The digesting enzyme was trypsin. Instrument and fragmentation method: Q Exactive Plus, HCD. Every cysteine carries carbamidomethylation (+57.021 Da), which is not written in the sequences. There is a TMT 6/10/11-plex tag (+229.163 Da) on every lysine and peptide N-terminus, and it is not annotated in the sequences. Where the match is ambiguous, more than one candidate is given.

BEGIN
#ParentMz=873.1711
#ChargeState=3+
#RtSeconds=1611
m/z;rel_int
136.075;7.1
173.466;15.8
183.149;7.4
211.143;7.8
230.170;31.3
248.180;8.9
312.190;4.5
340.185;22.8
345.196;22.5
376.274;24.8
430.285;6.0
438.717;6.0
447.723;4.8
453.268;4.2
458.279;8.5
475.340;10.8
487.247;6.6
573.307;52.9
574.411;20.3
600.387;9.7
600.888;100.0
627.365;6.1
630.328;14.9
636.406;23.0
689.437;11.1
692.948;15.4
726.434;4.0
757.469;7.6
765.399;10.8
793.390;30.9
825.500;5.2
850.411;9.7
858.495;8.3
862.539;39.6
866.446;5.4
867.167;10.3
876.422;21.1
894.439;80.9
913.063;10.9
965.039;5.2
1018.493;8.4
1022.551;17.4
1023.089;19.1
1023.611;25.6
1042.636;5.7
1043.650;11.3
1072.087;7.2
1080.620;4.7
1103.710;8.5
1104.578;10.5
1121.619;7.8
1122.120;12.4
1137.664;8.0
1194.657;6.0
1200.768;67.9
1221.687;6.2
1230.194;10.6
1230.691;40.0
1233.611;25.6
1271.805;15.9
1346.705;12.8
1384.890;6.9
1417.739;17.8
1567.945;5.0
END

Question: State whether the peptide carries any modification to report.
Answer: No.

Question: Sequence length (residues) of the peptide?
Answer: Residues: 18.

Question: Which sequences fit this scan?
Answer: DIDGYTPLELAPGKDVVK (confident, 99%)

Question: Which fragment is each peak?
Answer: imm Y at 136.075, internal-PL-CO at 183.149, internal-PL at 211.143, whole tag at 230.170, internal-TPL at 312.190, internal-PLE at 340.185, b1 at 345.196, y1 at 376.274, a2 at 430.285, internal-PLEL at 453.268, b2 at 458.279, y2 at 475.340, b3 at 573.307, y3 at 574.411, y7^2 at 600.888, internal-PGKD at 627.365, b4 at 630.328, y8^2 at 636.406, y4 at 689.437, y9^2 at 692.948, internal-PGKDV at 726.434, y10^2 at 757.469, a5 at 765.399, b5 at 793.390, internal-PGKDVV at 825.500, y12^2 at 862.539, a6 at 866.446, precursor-H2O^3 at 867.167, b6-H2O at 876.422, b6 at 894.439, y13^2 at 913.063, b14^2 at 965.039, b15^2 at 1022.551, b16^2 at 1072.087, y16^2 at 1080.620, y6 at 1103.710, b8 at 1104.578, b17^2 at 1121.619, b17^2 13C at 1122.120, y7 at 1200.768, b9 at 1233.611, y8 at 1271.805, b10 at 1346.705, y9 at 1384.890, b11 at 1417.739

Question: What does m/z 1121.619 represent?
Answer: The ion observed at m/z 1121.619 is b17^2. It represents the first 17 residues (DIDGYTPLELAPGKDVV), charge 2+.

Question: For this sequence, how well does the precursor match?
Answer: We calculate m/z 873.1734, so the error is -2.6 ppm.

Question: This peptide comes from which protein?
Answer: Putative proteasome regulatory protein (CTHT_0008900, G0S065, Chaetomium thermophilum), residues 208 to 225.

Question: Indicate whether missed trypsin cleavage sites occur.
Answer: 1 skipped, after K14.